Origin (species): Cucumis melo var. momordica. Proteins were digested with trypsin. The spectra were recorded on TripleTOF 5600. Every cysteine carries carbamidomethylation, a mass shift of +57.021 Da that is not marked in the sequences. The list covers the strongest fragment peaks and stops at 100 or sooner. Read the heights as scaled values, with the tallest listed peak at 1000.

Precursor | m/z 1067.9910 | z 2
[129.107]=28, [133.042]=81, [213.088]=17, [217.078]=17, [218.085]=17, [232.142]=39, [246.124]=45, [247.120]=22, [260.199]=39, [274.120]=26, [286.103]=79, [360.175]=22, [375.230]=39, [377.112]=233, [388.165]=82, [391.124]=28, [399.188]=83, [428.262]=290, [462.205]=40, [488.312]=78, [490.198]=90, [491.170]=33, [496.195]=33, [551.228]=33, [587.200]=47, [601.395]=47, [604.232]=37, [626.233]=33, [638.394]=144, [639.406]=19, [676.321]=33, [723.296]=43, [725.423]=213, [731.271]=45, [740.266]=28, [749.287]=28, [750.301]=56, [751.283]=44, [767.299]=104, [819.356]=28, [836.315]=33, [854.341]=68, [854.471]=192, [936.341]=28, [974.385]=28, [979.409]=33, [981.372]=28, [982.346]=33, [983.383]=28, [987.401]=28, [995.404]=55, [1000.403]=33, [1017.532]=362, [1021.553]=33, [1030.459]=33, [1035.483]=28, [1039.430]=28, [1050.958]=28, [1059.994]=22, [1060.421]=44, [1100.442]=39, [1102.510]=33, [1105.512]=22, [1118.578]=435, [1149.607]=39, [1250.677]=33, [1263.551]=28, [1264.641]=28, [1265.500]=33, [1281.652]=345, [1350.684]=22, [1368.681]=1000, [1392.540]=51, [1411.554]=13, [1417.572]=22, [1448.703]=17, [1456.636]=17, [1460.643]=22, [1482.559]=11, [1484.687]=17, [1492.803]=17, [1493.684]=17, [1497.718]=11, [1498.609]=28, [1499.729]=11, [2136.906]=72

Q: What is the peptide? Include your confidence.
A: SECINYSYTYESPLPVGR, probability 0.99

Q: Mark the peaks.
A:
232.14	y2 +GR
428.26	y4 +PV
638.39	y6 +PL
725.42	y7 +S
854.47	y8 +E
1017.53	y9 +Y
1118.58	y10 +T
1281.65	y11 +Y
1368.68	y12 +S
217.08	b2 +SE
377.11	b3 +C
490.20	b4 +I
604.23	b5 +N
767.30	b6 +Y
854.34	b7 +S
1264.64	y11-NH3
1350.68	y12-H2O
676.32	y12-NH3²⁺
749.29	b6-H2O
836.32	b7-H2O
1100.44	b9-H2O
1392.54	b11-H2O
274.12	int(CI)
388.17	int(CIN)
551.23	int(CINY)
133.04	immonium C(cam)